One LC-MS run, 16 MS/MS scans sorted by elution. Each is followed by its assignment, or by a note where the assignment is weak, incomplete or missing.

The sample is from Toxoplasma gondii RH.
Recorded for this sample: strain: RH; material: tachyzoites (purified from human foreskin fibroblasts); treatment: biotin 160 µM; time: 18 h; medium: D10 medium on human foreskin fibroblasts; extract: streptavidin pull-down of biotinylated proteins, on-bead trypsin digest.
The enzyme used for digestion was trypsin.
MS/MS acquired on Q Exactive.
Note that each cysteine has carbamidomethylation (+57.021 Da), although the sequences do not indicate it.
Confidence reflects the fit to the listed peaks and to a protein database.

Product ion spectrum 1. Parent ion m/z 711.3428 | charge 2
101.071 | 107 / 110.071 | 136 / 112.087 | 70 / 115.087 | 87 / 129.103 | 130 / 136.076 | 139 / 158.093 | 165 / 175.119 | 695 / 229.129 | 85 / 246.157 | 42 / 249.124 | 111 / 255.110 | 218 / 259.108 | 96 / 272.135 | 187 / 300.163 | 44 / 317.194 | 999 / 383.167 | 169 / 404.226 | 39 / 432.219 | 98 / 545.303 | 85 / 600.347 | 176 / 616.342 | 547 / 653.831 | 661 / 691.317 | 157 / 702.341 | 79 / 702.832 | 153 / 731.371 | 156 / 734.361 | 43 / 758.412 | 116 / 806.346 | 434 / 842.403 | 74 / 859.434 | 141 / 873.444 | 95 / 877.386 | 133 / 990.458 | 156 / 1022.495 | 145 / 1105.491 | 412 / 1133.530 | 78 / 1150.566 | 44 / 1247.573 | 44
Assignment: DRQYQDAIDAAR
Assignment confidence: 0.99
PTMs: none | Precursor error: +1.1 ppm | Protein match: Clathrin heavy chain (BN1205_084360, B9PTE8) | Neutral mass: 1420.671 Da
Peaks accounted for:
Q immonium	101.071
R-NH3 immonium	112.087
Y immonium	136.076
y1-NH3	158.093
y1	175.119
y2-NH3	229.129
y2	246.157
b2-NH3	255.110
b2	272.135
y3-NH3	300.163
y3	317.194
b3-NH3	383.167
y4	432.219
y5	545.303
y6	616.342
y11^2	653.831
b5	691.317
prec-H2O^2	702.341
prec-NH3^2	702.832
y7	731.371
b6	806.346
y8-NH3	842.403
y8	859.434
b7	877.386
b8	990.458
y9	1022.495
b9	1105.491
y10-NH3	1133.530
y10	1150.566
b11	1247.573

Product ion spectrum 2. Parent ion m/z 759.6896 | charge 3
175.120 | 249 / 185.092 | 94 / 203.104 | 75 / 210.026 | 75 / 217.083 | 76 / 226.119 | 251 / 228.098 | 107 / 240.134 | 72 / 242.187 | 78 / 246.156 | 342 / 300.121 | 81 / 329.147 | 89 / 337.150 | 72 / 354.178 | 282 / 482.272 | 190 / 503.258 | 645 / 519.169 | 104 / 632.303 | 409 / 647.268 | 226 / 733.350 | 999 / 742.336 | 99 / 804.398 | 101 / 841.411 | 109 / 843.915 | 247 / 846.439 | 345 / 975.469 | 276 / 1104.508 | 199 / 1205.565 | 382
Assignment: GSTTDEPQQKTEEITEGAEAR
Assignment confidence: 0.99
PTMs: none | Precursor error: +2.9 ppm | Neutral mass: 2276.047 Da
Peaks accounted for:
y1	175.120
int TT-H2O	185.092
int TT	203.104
int TD	217.083
int PQ	226.119
b3-H2O	228.098
y2	246.156
b4-H2O	329.147
int PQQ	354.178
int PQQK	482.272
y5	503.258
y6	632.303
y7	733.350
y15^2	843.915
y8	846.439
y9	975.469
y10	1104.508
y11	1205.565

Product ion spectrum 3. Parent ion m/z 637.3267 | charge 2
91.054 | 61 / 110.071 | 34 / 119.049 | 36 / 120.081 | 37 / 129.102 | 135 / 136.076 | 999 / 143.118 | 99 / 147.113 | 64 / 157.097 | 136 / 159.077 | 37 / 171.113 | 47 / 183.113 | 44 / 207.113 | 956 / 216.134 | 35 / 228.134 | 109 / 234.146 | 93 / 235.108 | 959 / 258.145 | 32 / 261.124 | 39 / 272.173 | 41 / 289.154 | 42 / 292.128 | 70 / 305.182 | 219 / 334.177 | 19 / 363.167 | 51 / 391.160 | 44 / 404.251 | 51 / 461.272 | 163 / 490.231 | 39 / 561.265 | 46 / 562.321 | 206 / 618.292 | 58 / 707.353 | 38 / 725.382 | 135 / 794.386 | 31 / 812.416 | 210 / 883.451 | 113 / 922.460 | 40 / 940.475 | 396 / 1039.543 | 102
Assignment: YAVGASYTGVASK
Assignment confidence: 0.99
PTMs: none | Precursor error: +3.0 ppm | Protein match: Eukaryotic porin protein (BN1205_049600, B9Q0Q9) | Neutral mass: 1272.639 Da
Peaks accounted for:
y1-H2O	129.102
Y immonium	136.076
int AV-CO	143.118
y1	147.113
int VG	157.097
int AS	159.077
int AV	171.113
a2	207.113
y2-H2O	216.134
int AVG	228.134
y2	234.146
b2	235.108
int TGV	258.145
y3	305.182
b3	334.177
y4	404.251
y5	461.272
y6	562.321
y7	725.382
y8	812.416
y9	883.451
y10-H2O	922.460
y10	940.475
y11	1039.543

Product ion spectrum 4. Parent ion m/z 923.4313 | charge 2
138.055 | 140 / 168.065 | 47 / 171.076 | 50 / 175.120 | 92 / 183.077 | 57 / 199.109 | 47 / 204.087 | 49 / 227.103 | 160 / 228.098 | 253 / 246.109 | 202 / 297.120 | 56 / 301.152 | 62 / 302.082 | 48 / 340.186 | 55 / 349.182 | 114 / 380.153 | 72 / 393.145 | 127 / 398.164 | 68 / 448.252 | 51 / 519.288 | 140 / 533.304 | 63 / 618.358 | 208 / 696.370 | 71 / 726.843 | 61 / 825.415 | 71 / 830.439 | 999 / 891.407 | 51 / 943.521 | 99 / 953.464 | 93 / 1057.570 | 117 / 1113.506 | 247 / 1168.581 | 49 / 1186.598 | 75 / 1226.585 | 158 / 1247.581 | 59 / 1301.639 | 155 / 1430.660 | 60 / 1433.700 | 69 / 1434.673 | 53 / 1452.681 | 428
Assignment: EANTEDENIPDVAVSSR
Assignment confidence: 0.99
PTMs: none | Precursor error: +5.0 ppm | Protein match: CDP-alcohol phosphatidyltransferase superfamily protein (BN1205_072950, B9QAV9) | Neutral mass: 1844.848 Da
Peaks accounted for:
y1	175.120
b2-H2O	183.077
b3-H2O	297.120
y3	349.182
b4-H2O	398.164
y4	448.252
y5	519.288
y6	618.358
y8	830.439
y9	943.521
y10	1057.570
y11	1186.598
y12	1301.639
y13	1430.660

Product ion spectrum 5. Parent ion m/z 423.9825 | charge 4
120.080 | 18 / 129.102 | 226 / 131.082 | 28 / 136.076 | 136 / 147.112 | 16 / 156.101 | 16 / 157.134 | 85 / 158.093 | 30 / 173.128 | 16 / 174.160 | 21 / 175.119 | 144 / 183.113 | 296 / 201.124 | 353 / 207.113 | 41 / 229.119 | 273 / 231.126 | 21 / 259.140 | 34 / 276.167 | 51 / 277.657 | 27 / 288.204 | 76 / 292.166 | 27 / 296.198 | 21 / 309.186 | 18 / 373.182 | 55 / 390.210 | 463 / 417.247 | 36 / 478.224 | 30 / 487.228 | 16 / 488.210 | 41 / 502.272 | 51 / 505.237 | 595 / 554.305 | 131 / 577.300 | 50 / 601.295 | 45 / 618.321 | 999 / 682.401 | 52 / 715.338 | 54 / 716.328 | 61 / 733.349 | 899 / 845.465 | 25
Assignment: AYKDVLSAYKHELR
Assignment confidence: 0.90
PTMs: none | Precursor error: +0.8 ppm | Protein match: 40S ribosomal protein S6 (BN1205_008650, B9PVR5) | Neutral mass: 1691.901 Da
Peaks accounted for:
Y immonium	136.076
y1-NH3	158.093
y1	175.119
a2	207.113
y4^2	277.657
y2	288.204
y3	417.247
y8^2	502.272
y4	554.305
b5	577.300
y5	682.401
y6	845.465

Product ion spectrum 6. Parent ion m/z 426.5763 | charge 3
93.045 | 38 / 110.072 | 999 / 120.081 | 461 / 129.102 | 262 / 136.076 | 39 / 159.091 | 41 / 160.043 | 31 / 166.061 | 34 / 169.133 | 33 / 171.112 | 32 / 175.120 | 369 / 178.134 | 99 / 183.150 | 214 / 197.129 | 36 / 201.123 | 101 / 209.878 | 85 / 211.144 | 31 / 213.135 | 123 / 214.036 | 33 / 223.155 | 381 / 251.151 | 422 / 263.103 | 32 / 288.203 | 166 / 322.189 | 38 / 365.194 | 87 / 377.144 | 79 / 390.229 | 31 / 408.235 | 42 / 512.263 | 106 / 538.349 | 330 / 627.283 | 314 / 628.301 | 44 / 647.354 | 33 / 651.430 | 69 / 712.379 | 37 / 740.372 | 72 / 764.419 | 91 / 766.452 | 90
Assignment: HLGGFDIIHLR
Assignment confidence: 0.99
PTMs: none | Precursor error: +2.4 ppm | Protein match: 40S ribosomal protein S4 (TgIb.0120c, A0ABF7PGW4) | Neutral mass: 1276.707 Da
Peaks accounted for:
H immonium	110.072
F immonium	120.081
int LG	171.112
y1	175.120
y3^2	213.135
a2	223.155
b2	251.151
int FD	263.103
y2	288.203
b4	365.194
int GGFD	377.144
y3-NH3	408.235
b5	512.263
y4	538.349
b6	627.283
y5	651.430
a7	712.379
b7	740.372
y6	766.452

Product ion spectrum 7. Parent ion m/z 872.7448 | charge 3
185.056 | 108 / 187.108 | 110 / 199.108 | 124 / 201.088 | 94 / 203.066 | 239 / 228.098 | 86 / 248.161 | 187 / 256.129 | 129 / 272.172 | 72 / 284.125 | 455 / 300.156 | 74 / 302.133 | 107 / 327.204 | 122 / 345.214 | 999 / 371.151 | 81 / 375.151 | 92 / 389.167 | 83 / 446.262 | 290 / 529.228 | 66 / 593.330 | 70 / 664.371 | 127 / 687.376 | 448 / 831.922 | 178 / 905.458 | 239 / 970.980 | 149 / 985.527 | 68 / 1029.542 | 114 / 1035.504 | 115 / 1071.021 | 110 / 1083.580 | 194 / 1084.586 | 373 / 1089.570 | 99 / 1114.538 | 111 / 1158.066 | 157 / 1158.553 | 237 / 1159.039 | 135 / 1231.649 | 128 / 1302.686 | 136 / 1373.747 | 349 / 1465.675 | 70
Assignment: DSVSSAEMFSSDPVEREVAFTPTK
Assignment confidence: 0.99
PTMs: none | Precursor error: +2.5 ppm | Neutral mass: 2615.213 Da
Peaks accounted for:
b2-H2O	185.056
int SV	187.108
int TP	199.108
int AE	201.088
b2	203.066
y2	248.161
b3-H2O	284.125
int EVA	300.156
b3	302.133
y3-H2O	327.204
y3	345.214
int SSAE	375.151
b4	389.167
y4	446.262
b6-H2O	529.228
y5	593.330
y6	664.371
y12^2	687.376
y15^2	831.922
y16^2	905.458
y17^2	970.980
y18^2	1035.504
y19^2	1071.021
y20^2	1114.538
y12	1373.747

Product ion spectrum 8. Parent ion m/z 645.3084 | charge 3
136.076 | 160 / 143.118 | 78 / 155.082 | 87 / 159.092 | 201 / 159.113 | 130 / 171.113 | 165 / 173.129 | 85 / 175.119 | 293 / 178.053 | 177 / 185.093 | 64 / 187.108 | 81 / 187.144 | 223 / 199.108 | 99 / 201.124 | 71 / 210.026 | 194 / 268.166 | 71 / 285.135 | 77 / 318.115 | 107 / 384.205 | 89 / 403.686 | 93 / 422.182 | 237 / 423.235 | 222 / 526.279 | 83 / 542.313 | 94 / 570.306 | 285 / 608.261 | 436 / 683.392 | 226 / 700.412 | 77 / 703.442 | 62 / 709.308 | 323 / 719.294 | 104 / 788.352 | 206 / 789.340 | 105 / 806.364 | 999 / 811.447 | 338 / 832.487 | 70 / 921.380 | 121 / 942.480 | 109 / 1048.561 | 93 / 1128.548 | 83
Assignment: SVVHFLQMADPTWSCR
Assignment confidence: 0.99
PTMs: only the fixed ones | Precursor error: +3.0 ppm | Protein match: Rhoptry protein (TGVEG_315210, A0A125YXY8) | Neutral mass: 1932.903 Da
Peaks accounted for:
W immonium	159.092
a2	159.113
int PT-CO	171.113
y1	175.119
b2	187.108
int PT	199.108
b3-H2O	268.166
int HF	285.135
int VHF	384.205
y6^2	403.686
y3	422.182
b4	423.235
int HFLQ	526.279
a5	542.313
b5	570.306
y4	608.261
b6	683.392
y5	709.308
y6-H2O	788.352
y6-NH3	789.340
y6	806.364
b7	811.447
y7	921.380
b8	942.480
b10	1128.548

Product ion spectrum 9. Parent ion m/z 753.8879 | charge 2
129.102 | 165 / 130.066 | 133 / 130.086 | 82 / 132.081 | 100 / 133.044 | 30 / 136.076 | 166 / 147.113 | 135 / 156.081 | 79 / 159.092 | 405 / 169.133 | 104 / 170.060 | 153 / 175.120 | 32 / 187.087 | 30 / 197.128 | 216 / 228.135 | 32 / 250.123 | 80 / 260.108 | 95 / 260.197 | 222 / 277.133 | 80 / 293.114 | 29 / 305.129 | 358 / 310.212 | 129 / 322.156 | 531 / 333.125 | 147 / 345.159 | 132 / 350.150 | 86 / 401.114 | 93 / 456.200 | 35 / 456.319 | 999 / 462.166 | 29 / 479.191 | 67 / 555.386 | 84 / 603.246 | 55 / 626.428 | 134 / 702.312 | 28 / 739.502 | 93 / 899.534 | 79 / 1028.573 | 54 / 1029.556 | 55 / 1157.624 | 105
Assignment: WYEECLAVPVIK
Assignment confidence: 0.99
PTMs: only the fixed ones | Precursor error: +1.6 ppm | Neutral mass: 1505.761 Da
Peaks accounted for:
y1-H2O	129.102
y1-NH3	130.086
C(cam) immonium	133.044
Y immonium	136.076
y1	147.113
W immonium	159.092
int VP-CO	169.133
int VP	197.128
y2	260.197
int YE	293.114
int PVI	310.212
a2	322.156
int CLA	345.159
b2	350.150
y4	456.319
b3	479.191
y5	555.386
y6	626.428
y7	739.502
y8	899.534
y9	1028.573
y10	1157.624

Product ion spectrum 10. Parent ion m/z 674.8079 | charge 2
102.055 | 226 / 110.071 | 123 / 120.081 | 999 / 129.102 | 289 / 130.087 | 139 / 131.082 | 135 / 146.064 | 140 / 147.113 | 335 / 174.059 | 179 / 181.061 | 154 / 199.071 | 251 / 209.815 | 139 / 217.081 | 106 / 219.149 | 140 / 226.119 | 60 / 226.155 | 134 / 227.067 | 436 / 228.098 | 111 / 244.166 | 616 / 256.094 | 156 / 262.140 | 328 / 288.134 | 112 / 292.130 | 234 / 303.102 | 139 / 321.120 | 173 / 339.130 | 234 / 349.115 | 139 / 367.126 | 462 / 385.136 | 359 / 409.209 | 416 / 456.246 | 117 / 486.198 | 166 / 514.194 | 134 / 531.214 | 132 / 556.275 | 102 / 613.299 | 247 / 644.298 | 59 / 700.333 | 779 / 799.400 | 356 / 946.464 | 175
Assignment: EDGTFVSGFFDK
Assignment confidence: 0.99
PTMs: none | Precursor error: +2.2 ppm | Neutral mass: 1347.601 Da
Peaks accounted for:
a1	102.055
F immonium	120.081
y1-H2O	129.102
y1-NH3	130.087
y1	147.113
a2	217.081
b2-H2O	227.067
y2	262.140
int SGF	292.130
b4-H2O	385.136
y3	409.209
y4	556.275
y5	613.299
y6	700.333
y7	799.400
y8	946.464

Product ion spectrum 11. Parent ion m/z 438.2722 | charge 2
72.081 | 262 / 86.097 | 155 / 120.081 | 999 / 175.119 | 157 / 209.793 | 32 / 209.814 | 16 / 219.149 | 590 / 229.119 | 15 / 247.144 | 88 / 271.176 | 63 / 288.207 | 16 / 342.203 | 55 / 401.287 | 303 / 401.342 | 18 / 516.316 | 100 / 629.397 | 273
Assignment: FVLDLLR
Assignment confidence: 0.50
Other possibilities: FVIDLLR 0.50
Neutral mass: 874.530 Da
Peaks accounted for for the leading candidate:
V immonium	72.081
L/I immonium	86.097
F immonium	120.081
y1	175.119
a2	219.149
int LD	229.119
b2	247.144
y2-NH3	271.176
y2	288.207
int LDL	342.203
y3	401.287
y4	516.316
y5	629.397

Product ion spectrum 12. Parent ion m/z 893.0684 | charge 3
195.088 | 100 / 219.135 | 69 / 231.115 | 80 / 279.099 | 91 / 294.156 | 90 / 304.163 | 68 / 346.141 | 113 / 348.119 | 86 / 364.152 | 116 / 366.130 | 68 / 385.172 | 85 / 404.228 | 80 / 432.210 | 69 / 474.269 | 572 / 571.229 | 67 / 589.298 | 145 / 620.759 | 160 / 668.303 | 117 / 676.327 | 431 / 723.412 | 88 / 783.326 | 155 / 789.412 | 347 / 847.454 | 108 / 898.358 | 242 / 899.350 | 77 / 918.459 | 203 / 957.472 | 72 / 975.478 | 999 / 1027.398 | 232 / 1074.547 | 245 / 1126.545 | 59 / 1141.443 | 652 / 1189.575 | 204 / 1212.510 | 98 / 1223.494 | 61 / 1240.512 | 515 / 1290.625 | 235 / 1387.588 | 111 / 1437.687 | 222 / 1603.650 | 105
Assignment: HGVTGSEDDENVFTDVGELSDGLER
Assignment confidence: 0.99
PTMs: none | Precursor error: +1.7 ppm | Neutral mass: 2676.183 Da
Peaks accounted for:
b2	195.088
b3	294.156
y2	304.163
int FTD-H2O	346.141
int FTD	364.152
y4	474.269
b11^2	571.229
y5	589.298
b12^2	620.759
b7	668.303
y6	676.327
b8	783.326
y7	789.412
b9	898.358
y8	918.459
y9-H2O	957.472
y9	975.478
b10	1027.398
y10	1074.547
b11	1141.443
y11	1189.575
a12	1212.510
b12-NH3	1223.494
b12	1240.512
y12	1290.625
b13	1387.588
y13	1437.687
b15	1603.650

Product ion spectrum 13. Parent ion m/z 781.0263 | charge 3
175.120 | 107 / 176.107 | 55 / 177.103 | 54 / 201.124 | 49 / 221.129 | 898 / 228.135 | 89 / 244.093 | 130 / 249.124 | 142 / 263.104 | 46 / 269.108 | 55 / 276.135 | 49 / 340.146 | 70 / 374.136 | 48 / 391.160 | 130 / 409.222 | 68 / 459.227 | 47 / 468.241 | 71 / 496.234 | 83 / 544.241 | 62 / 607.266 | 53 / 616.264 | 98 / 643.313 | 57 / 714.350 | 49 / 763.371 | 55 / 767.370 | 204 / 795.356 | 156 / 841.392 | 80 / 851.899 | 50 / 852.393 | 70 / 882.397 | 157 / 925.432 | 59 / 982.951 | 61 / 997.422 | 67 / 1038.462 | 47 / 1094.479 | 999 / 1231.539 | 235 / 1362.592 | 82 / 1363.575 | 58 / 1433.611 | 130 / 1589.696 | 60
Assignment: TFQDFLGVAMHPDDTQESFR
Assignment confidence: 0.99
PTMs: none | Precursor error: +3.8 ppm | Protein match: Myosin light chain 2, putative (BN1205_054400, V5B269) | Neutral mass: 2340.057 Da
Peaks accounted for:
y1	175.120
a2	221.129
int GVA	228.135
int QD	244.093
b2	249.124
int DF	263.104
int MH	269.108
int FQ	276.135
int AMH	340.146
int FQD	391.160
y3	409.222
y10-H2O^2	607.266
y6	767.370
y14^2	795.356
y15^2	851.899
y15^2 13C	852.393
y7	882.397
y16^2	925.432
y17^2	982.951
y8	997.422
y18-NH3^2	1038.462
y9	1094.479
y10	1231.539
y11	1362.592
y12	1433.611
y14	1589.696

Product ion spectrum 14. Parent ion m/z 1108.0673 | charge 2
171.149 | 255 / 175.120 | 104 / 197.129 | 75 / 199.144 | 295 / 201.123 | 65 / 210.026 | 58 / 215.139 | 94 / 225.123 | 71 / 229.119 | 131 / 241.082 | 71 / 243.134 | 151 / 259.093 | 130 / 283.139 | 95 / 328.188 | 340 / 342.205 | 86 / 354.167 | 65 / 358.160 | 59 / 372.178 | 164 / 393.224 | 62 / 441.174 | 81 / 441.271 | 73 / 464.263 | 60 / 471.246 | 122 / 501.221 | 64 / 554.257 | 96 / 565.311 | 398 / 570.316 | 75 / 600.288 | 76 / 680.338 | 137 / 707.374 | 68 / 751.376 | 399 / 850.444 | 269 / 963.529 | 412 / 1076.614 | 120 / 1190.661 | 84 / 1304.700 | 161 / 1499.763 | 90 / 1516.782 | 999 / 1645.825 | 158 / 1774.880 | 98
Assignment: VVELEEPDNNILVADTAAFR
Assignment confidence: 0.99
PTMs: none | Precursor error: +1.5 ppm | Neutral mass: 2214.120 Da
Peaks accounted for:
a2	171.149
y1	175.120
b2	199.144
int VE-CO	201.123
int EL-CO	215.139
int EL-H2O	225.123
int VE	229.119
int EE-H2O	241.082
int EL	243.134
int EE	259.093
b3	328.188
int VEL	342.205
int ELE-H2O	354.167
int ELE	372.178
y3	393.224
int PDNN	441.174
b4	441.271
y4	464.263
int VELE	471.246
int ELEE	501.221
int PDNNI	554.257
y5	565.311
b5	570.316
y6	680.338
y7	751.376
y8	850.444
y9	963.529
y10	1076.614
y11	1190.661
y12	1304.700
y14-NH3	1499.763
y14	1516.782
y15	1645.825
y16	1774.880

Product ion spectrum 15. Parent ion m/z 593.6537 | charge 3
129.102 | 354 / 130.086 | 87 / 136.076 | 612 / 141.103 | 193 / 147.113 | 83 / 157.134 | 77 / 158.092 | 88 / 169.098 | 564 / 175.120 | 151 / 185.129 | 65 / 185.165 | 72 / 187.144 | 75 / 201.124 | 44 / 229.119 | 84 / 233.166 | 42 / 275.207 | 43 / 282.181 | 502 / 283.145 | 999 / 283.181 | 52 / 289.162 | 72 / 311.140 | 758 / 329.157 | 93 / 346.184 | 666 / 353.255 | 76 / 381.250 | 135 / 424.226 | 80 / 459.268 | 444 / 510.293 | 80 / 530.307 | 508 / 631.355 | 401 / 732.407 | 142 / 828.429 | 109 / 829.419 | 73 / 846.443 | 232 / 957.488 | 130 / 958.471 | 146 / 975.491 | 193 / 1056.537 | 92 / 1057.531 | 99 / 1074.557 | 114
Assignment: YFLPAIVENTTALGGGR
Assignment confidence: 0.99
PTMs: none | Precursor error: +1.7 ppm | Protein match: Acetyl-coA carboxylase (BN1205_071180, V4YZX5) | Neutral mass: 1777.939 Da
Peaks accounted for:
Y immonium	136.076
int PA-CO	141.103
int AI-CO	157.134
y1-NH3	158.092
int PA	169.098
y1	175.120
int AI	185.129
int VE-CO	201.124
int VE	229.119
int LPA	282.181
a2	283.145
y3	289.162
b2	311.140
y4-NH3	329.157
y4	346.184
int PAIV	381.250
b3	424.226
y5	459.268
int PAIVE	510.293
y6	530.307
y7	631.355
y8	732.407
y9-H2O	828.429
y9-NH3	829.419
y9	846.443
y10-NH3	958.471
y10	975.491
y11-H2O	1056.537
y11-NH3	1057.531
y11	1074.557

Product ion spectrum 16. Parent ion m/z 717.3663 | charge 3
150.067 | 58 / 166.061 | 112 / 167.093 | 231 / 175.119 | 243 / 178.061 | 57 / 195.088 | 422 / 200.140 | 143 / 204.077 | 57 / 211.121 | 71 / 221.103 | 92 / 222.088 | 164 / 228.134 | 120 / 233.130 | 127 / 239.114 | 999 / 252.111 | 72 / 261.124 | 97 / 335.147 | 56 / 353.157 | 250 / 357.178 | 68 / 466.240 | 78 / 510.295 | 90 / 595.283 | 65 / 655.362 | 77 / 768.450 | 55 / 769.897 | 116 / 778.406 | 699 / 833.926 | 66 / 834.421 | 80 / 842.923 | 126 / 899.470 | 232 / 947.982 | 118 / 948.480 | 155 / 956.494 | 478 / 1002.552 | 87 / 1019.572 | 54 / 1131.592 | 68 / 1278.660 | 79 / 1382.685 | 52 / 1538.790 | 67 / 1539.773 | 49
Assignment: THNLEPYFESFINNLRR
Assignment confidence: 0.90
PTMs: none | Precursor error: +3.1 ppm | Protein match: Keratin, type II cytoskeletal 1 (KRT1, P04264) | Neutral mass: 2149.077 Da
Peaks accounted for:
y1	175.119
int NL-CO	200.140
a2	211.121
b2-H2O	221.103
int NL	228.134
int PY-CO	233.130
b2	239.114
int HN	252.111
int PY	261.124
b3-H2O	335.147
b3	353.157
int NLE	357.178
b4	466.240
y8^2	510.295
b5	595.283
y5-NH3	655.362
y6-NH3	768.450
y12-NH3^2	769.897
y12^2	778.406
y13-H2O^2	833.926
y13-NH3^2	834.421
y13^2	842.923
y14^2	899.470
y15-NH3^2	947.982
y15-NH3^2 13C	948.480
y15^2	956.494
y8-NH3	1002.552
y8	1019.572
y9-NH3	1131.592
y10-NH3	1278.660
y12-NH3	1538.790